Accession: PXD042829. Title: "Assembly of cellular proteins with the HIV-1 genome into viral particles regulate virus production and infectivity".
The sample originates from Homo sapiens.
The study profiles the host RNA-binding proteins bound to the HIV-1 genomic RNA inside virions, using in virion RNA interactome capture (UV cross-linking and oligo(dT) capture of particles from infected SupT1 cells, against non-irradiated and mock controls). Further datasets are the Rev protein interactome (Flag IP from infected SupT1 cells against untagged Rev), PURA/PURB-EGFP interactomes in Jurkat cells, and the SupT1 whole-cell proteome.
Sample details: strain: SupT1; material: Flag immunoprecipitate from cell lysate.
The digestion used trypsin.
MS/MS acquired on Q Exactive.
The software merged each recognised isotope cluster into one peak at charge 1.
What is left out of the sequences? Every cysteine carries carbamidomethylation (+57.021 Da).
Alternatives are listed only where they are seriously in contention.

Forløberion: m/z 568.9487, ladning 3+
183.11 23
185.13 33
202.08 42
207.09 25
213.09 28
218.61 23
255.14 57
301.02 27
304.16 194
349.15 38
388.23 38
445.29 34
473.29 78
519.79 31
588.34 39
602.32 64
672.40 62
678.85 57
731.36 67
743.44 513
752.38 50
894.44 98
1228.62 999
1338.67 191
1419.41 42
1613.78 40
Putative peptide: NSFQPVNSLREEER
ID confidence: fairly high
Mods: none
Formula: C71H113N23O26
Monoisotopic mass: 1703.8227 Da
Precursor error: +0.9 ppm
Intensity explained: 54%
Backbone bonds with an ion: 4 of 13
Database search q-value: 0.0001
Protein's organism: Homo sapiens
Ion assignments:
183.11 23 "none"
185.13 33 "none"
202.08 42 "b2"
207.09 25 "none"
213.09 28 "none"
218.61 23 "none"
255.14 57 "none"
301.02 27 "none"
304.16 194 "y2"
349.15 38 "b3"
388.23 38 "none"
445.29 34 "none"
473.29 78 "none"
519.79 31 "none"
588.34 39 "none"
602.32 64 "none"
672.40 62 "none"
678.85 57 "y11(2+)"
731.36 67 "none"
743.44 513 "none"
752.38 50 "y12(2+)"
894.44 98 "none"
1228.62 999 "y10"
1338.67 191 "y11-18"
1419.41 42 "none"
1613.78 40 "none"